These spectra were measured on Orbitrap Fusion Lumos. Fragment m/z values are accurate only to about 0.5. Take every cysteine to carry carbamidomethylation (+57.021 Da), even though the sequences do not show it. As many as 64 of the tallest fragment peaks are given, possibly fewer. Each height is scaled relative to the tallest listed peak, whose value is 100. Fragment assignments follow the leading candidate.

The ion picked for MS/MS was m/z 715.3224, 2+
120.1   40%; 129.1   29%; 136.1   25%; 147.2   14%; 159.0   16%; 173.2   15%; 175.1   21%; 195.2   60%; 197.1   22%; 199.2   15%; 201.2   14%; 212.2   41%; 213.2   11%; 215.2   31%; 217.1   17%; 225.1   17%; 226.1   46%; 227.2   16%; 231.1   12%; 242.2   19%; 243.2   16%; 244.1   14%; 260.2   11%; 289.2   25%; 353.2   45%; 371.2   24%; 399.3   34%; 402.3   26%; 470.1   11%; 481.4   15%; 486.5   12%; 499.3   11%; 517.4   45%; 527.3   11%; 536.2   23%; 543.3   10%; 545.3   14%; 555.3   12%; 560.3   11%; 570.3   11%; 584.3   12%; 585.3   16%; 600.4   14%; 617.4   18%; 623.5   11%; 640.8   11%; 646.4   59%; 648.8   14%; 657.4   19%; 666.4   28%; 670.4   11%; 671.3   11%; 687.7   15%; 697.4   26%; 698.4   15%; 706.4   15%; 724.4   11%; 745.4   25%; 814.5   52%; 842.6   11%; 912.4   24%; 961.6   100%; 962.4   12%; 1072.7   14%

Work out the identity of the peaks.
Imm-F = 120.1, y1 = 175.1, a2 = 215.2, b2-H2O = 225.1, b2 = 243.2, y2 = 289.2, b3-H2O = 353.2, b3 = 371.2, y3 = 402.3, y8-H3PO4²⁺ = 481.4, y4-H2O = 499.3, y4 = 517.4, y5 = 646.4, precursor-H3PO4²⁺ = 666.4, precursor-H2O²⁺ = 706.4, y6 = 745.4, y7-H3PO4 = 814.5, y7 = 912.4, y8-H3PO4 = 961.6, y8-H3PO4 isotope = 962.4

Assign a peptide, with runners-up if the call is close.
1) ELQFS[Phospho]VEDINR (confidence 99%)

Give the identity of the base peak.
m/z: 961.6 | Ion: y8-H3PO4 | Description: the last 8 residues (FSVEDINR), charge 1+ after loss of phosphoric acid

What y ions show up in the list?
y1, y2, y3, y4, y5, y6 and y7.

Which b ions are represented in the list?
b2 and b3.